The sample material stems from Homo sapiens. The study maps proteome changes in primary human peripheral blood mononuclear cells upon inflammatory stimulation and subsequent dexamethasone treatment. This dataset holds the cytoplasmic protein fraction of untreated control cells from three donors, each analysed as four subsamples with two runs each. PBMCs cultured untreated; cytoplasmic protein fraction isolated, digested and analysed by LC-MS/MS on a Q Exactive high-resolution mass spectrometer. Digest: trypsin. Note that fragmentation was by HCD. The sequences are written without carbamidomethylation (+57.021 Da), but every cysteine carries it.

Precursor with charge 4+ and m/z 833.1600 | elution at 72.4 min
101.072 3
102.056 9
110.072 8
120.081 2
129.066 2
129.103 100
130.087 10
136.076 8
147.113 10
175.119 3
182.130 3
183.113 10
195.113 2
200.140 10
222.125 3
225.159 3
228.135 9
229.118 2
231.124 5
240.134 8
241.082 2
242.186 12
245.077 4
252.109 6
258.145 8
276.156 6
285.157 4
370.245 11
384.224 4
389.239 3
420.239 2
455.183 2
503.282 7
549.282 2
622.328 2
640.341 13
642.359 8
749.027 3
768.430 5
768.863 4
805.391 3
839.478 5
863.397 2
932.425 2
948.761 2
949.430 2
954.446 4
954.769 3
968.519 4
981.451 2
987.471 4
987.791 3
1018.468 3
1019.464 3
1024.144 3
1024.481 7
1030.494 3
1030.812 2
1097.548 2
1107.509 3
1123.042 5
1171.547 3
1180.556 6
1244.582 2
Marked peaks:
y1+	147.113
y2+	276.156
y3+	389.239
y4+	503.282
y5+	640.341
y6+	768.430
y7+	839.478
y7++	420.239
y8+	968.519
y9+	1097.548
y9++	549.282
y18++	1123.042
y18+++	749.027
y19++	1180.556
y23+++	954.446
y24+++	987.471
b2+	242.186
b3+	370.245
y1-H2O+	129.103
y1-NH3+	130.087
y2-H2O+	258.145
y5-H2O+	622.328
y19-H2O++	1171.547
b2-NH3+	225.159
imm(Q)	101.072
imm(E)	102.056
imm(H)	110.072
imm(F)	120.081
Candidate: LKQVEDEKN(deam)SFREQLEEEEEAKHNLEK [90%]
Matched intensity: 64%
Measured neutral mass: 3328.611 Da
Residues the ladder does not order: L1-K2, E5-K8, S10-E18